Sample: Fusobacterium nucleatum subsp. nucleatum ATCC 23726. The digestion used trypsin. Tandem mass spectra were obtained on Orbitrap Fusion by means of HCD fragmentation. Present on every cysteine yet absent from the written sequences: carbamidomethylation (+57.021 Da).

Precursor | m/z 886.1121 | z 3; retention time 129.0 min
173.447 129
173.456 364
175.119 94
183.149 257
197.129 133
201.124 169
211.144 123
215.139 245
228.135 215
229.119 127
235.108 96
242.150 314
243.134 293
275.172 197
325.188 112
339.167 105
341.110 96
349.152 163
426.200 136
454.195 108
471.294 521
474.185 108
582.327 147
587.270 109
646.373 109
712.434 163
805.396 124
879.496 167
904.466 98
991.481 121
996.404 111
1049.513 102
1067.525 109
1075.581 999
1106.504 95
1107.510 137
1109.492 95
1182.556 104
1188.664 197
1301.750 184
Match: TPITVISAQSEYALDYVETIDEAK
Confidence in the match: 0.60
Observed mass: 2655.314 Da
Assigned peaks: y(2)-17 = 201.124, y(7) = 805.396, y(8) = 904.466, y(9)-18 = 1049.513, y(9) = 1067.525, y(10) = 1182.556